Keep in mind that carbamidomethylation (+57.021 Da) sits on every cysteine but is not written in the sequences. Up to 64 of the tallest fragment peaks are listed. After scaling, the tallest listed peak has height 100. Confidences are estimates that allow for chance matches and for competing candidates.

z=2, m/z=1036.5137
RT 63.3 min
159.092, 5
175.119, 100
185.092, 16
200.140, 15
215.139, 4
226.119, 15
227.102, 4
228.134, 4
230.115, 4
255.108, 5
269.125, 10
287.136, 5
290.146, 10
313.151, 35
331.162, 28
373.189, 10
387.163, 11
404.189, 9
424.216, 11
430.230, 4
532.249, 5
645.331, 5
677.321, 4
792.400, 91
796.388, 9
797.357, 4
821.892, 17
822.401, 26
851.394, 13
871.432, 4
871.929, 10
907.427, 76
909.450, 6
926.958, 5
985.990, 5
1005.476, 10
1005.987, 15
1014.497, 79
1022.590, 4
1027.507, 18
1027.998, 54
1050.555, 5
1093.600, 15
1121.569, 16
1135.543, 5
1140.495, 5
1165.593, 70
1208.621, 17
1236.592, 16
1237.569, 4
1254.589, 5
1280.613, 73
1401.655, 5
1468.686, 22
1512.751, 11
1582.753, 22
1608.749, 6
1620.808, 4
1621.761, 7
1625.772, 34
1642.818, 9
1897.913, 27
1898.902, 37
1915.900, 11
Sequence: no confident match

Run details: Species: Homo sapiens. Conditions of this sample: material: in vitro kinase reaction (recombinant GST-HIF1a); treatment: kinase: PLK1 K82R (kinase-dead control). The proteins were cleaved with trypsin. How were the spectra acquired? On Q Exactive, using HCD.